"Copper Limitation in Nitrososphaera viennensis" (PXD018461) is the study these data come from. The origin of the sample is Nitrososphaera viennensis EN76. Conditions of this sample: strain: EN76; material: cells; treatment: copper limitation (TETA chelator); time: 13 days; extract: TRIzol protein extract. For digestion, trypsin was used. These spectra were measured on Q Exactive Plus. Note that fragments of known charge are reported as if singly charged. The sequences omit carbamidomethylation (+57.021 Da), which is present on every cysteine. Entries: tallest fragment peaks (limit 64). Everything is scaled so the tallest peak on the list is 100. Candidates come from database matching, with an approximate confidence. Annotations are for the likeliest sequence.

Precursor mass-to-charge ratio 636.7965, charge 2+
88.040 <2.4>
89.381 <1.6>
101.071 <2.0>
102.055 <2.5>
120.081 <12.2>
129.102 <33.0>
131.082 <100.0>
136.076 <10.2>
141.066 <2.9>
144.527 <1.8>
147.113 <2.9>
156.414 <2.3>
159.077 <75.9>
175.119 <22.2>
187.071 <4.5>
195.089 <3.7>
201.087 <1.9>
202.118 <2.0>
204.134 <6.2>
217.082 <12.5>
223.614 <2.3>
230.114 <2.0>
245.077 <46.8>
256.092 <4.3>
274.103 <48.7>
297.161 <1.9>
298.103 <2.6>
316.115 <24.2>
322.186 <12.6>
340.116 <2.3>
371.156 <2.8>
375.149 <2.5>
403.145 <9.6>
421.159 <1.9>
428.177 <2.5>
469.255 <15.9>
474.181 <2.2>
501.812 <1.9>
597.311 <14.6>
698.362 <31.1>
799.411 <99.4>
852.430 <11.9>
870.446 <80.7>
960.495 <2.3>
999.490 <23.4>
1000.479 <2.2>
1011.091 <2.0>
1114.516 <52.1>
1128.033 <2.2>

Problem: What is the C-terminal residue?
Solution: The residue is arginine (R).

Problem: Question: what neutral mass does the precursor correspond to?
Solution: 1271.578 Da, calculated as (m/z − 1.00728) × 2.

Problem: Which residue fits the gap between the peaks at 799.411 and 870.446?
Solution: With a residue mass of 71.037, alanine (A) matches the gap of 71.035.

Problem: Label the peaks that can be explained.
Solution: [(131.08, "a2"), (799.41, "y6"), (870.45, "y7"), (159.08, "b2"), (1114.52, "y9"), (274.10, "b3"), (245.08, "int DE"), (698.36, "y5"), (316.12, "int ADE"), (999.49, "y8"), (175.12, "y1"), (469.26, "y3"), (597.31, "y4"), (322.19, "y2"), (217.08, "int DE-CO"), (120.08, "immonium F"), (852.43, "y7-H2O"), (403.15, "b4"), (187.07, "int AD"), (256.09, "b3-H2O"), (141.07, "b2-H2O"), (298.10, "int ADE-H2O"), (102.06, "immonium E"), (375.15, "a4"), (88.04, "immonium D"), (474.18, "b5"), (202.12, "int TQ-CO"), (230.11, "int TQ"), (101.07, "immonium Q"), (201.09, "int EA")]

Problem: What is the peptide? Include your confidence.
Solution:
1. SADEATTQFFR (firm, 99%)

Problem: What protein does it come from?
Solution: Putative DNA-directed RNA polymerase subunit M (rpoM, A0A060HVC9), residues 85 to 95.

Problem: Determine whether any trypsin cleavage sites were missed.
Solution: None.